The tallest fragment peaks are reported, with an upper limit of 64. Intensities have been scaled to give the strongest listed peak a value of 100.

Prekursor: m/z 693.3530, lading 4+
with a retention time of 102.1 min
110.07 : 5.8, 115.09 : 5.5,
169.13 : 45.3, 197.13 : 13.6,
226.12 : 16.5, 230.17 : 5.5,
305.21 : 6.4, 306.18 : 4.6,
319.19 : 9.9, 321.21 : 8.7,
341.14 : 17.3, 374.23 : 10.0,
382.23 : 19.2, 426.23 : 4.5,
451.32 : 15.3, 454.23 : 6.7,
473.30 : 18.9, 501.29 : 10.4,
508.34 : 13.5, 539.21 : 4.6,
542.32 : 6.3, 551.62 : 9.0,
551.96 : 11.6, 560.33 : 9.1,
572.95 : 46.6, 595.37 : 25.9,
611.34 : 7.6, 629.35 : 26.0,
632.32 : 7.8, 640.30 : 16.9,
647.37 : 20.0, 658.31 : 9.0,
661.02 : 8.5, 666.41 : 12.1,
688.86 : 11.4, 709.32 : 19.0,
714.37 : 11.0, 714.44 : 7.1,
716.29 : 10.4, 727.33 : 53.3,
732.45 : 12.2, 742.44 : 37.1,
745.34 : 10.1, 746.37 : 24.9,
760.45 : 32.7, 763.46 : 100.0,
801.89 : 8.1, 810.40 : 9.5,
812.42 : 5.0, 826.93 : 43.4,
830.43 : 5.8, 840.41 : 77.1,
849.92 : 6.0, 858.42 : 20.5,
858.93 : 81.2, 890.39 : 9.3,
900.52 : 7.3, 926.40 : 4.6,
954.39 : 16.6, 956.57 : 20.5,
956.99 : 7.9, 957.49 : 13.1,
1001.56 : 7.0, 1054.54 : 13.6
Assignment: (+304.21)-S(+79.97)VSSIPVPQDIM(+15.99)DTHPASGK(+304.21) [confident]
Chemical formula: C104[13C]14H195N26[15N]4O41PS
Monoisotopic mass: 2769.3905 Da
Mass error: -2.8 ppm
Share of listed intensity explained: 80%
Observed mass: 2769.383 Da
Identified fragments:
imm H: 110.07
PV-CO internal: 169.13
PV internal: 197.13
PQ internal: 226.12
cleaved tag: 305.21
PQD internal: 341.14
y5 2+: 382.23
y1: 451.32
PQDI internal: 454.23
b2-H3PO4: 473.30
y7 2+: 501.29
y2: 508.34
b3-H3PO4: 560.33
y13 3+: 572.95
y3: 595.37
y9 2+: 632.32
b3-H2O: 640.30
b4-H3PO4: 647.37
b3: 658.31
y4: 666.41
y10 2+: 688.86
y11-CH4SO 2+: 714.37
PQDIM(+15.99)D internal: 716.29
b4-H2O: 727.33
b4: 745.34
y11 2+: 746.37
b5-H3PO4: 760.45
y5: 763.46
y12-NH3 2+: 801.89
y12 2+: 810.40
y13-CH4SO 2+: 826.93
a5: 830.43
b5-H2O: 840.41
y13-H2O 2+: 849.92
b5: 858.42
y13 2+: 858.93
y6: 900.52
b7-H3PO4: 956.57
y15 2+: 956.99
y15 2+ isotope: 957.49
y7: 1001.56
b7: 1054.54

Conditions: The sample: fraction: 1. The protease here was trypsin. Note that fragmentation was by HCD.